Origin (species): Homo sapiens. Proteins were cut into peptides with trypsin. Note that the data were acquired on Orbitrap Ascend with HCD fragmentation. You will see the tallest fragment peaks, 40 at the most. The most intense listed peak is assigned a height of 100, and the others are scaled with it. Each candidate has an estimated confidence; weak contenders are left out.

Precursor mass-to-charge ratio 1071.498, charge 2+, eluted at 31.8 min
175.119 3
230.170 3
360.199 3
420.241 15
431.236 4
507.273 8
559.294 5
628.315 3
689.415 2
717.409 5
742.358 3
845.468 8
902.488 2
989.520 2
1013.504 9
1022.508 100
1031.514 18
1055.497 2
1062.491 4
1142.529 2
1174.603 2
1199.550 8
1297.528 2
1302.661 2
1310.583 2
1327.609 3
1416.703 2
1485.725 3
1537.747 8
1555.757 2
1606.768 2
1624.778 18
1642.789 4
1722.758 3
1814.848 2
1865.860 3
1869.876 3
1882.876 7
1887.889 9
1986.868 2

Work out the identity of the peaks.
175.119	y(1) +R
360.199	y(3) +GQ
431.236	y(4) +A
559.294	y(5) +Q
1297.528	y(12)
1722.758	y(16)
420.241	b(1) +[+304.2071]-D
507.273	b(2) +S
717.409	b(4) +PL
845.468	b(5) +Q
902.488	b(6) +G
989.520	b(7) +S
1174.603	b(9) +GQ
1302.661	b(10) +Q
1416.703	b(11) +N
628.315	y(6)-H3PO4
742.358	y(7)-H3PO4
1055.497	y(10)-H3PO4
1142.529	y(11)-H3PO4
1199.550	y(12)-H3PO4
1327.609	y(13)-H3PO4
1537.747	y(15)-H3PO4
1624.778	y(16)-H3PO4
1485.725	b(12)-H3PO4
689.415	a(4)
1022.508	prec-H3PO4++
1062.491	prec-H2O++

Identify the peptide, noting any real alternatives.
[+304.2071]-DSPLQGSGQQNS[+79.9663]QAGQR
Assignment confidence: secure
Runners-up: none in contention

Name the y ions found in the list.
y1, y3, y4, y5, y12 and y16.

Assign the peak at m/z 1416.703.
The ion b(11) accounts for m/z 1416.703: the first 11 residues (DSPLQGSGQQN), charge 1+.

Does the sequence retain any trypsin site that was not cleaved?
No, none.